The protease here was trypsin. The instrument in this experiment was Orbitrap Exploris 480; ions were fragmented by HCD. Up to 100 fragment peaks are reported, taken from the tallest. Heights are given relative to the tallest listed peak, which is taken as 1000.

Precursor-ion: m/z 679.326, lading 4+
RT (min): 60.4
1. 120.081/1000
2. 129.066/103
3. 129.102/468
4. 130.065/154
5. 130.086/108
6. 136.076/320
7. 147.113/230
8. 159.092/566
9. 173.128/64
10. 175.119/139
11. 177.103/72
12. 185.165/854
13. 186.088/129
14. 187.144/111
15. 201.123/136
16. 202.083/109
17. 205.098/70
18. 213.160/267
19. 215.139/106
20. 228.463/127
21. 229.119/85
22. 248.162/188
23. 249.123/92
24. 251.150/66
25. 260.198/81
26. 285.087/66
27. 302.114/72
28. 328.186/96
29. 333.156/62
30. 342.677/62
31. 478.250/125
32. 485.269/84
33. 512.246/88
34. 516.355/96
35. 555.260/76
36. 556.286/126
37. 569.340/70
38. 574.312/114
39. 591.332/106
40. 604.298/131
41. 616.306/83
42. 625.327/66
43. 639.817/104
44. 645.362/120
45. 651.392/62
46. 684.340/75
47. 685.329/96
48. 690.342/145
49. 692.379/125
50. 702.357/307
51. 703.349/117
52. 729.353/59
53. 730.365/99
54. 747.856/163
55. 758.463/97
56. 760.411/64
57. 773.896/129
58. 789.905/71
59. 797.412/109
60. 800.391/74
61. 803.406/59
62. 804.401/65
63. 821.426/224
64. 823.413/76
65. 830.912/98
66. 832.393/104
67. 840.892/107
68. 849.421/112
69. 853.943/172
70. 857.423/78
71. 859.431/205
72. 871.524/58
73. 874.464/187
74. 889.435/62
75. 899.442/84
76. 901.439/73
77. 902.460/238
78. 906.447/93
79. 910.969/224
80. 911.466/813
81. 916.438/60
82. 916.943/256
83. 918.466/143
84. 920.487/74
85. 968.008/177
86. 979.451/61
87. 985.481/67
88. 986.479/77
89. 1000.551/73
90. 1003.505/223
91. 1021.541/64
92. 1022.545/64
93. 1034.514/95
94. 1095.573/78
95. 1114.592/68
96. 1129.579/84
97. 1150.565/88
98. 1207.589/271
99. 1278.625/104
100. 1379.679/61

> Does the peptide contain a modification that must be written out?
No, there is none to report.

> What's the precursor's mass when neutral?
Neutral mass: 2713.275 Da; formula: (m/z − 1.00728) × 4.

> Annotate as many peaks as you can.
- 147.113: y1 +K
- 260.198: y2 +L
- 516.355: y4 +QK
- 760.411: y6 +ED
- 874.464: y7 +N
- 1003.505: y8 +E
- 1150.565: y9 +F
- 1207.589: y10 +G
- 604.298: y10^2
- 1278.625: y11 +A
- 639.817: y11^2
- 1379.679: y12 +T
- 690.342: y12^2
- 747.856: y13^2 +D
- 840.892: y14^2 +W
- 702.357: b6
- 849.421: b7 +F
- 906.447: b8 +G
- 1034.514: b9 +Q
- 129.102: y1-H2O
- 130.086: y1-NH3
- 857.423: y7-NH3
- 985.481: y8-H2O
- 986.479: y8-NH3
- 556.286: b5-H2O
- 684.340: b6-H2O
- 685.329: b6-NH3
- 342.677: b6-H2O^2
- 832.393: b7-NH3
- 889.435: b8-NH3
- 333.156: internal-QFG
- 485.269: internal-DQKL
- 120.081: imm F
- 159.092: imm W

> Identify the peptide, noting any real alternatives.
KWTGTQFGQWDTAGFENEDQKLK (confidence 99%)
Probably mixed in: VIDLTRNEATVETLTETK (3+), giving b2 213.160, y2 248.162, b3 328.186, y4 478.250, y5 591.332, y6 692.379, y7 821.426, y8 920.487, y9 1021.541